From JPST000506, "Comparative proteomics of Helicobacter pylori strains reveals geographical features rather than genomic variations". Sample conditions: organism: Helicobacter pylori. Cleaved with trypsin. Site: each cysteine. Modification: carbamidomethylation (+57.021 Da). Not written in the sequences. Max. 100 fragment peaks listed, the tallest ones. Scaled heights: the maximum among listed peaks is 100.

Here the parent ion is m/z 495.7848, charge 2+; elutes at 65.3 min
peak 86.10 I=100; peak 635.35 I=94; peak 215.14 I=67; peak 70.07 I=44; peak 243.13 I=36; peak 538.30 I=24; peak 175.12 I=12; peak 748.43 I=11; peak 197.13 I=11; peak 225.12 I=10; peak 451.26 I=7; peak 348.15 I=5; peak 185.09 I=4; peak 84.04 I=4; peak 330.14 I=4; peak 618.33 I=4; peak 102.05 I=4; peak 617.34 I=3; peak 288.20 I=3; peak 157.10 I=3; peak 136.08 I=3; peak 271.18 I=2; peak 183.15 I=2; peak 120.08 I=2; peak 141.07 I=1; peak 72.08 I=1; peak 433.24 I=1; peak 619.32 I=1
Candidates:
  ELLPSYLR 0.99
PTMs: none
Chemical formula: C46H75N11O13
Calculated monoisotopic mass: 989.5546 Da
Precursor error: +0.5 ppm
Share of listed intensity explained: 96%
Bond coverage: 6 of 7
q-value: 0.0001
Precursor neutral mass: 989.555 Da
Fragment assignments: {"70.07": "P immonium", "84.04": "E-H2O immonium", "86.10": "L/I immonium", "102.05": "a1", "136.08": "Y immonium", "157.10": "internal PS-CO", "175.12": "y1", "185.09": "internal PS", "215.14": "a2", "225.12": "b2-H2O", "243.13": "b2", "271.18": "y2-NH3", "288.20": "y2", "330.14": "internal PSY-H2O", "348.15": "internal PSY", "451.26": "y3", "538.30": "y4", "617.34": "y5-H2O", "618.33": "y5-NH3", "635.35": "y5", "748.43": "y6"}